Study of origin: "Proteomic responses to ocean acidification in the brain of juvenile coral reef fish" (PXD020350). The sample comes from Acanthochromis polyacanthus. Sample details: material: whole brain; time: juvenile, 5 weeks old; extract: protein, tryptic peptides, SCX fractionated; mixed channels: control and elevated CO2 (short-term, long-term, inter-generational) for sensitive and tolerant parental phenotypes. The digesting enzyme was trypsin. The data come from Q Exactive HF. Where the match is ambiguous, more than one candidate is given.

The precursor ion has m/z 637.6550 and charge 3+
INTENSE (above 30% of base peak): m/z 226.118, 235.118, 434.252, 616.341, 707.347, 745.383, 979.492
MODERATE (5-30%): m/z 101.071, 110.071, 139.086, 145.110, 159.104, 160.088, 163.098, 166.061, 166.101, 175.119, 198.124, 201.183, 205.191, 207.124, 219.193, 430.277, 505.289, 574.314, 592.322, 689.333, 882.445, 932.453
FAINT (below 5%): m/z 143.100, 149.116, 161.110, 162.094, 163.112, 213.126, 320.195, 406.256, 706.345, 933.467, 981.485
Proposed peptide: (itraq8)-EASDPQPHEGEAALR (confidence 99%)
Modified residues: an iTRAQ 8-plex tag on the N-terminus | Formula: C73[13C]7H127N24[15N]O29 | Precursor error: -0.3 ppm | Observed mass: 1909.943 Da
Annotation: 175.119 = y1, 430.277 = y4, 616.341 = y6, 745.383 = y7, 882.445 = y8, 979.492 = y9, 434.252 = b1, 505.289 = b2, 592.322 = b3, 707.347 = b4, 932.453 = b6, 574.314 = b3-H2O, 689.333 = b4-H2O, 406.256 = a1, 198.124 = internal PQ-CO, 207.124 = internal PH-CO, 226.118 = internal PQ, 235.118 = internal PH, 101.071 = Q immonium, 110.071 = H immonium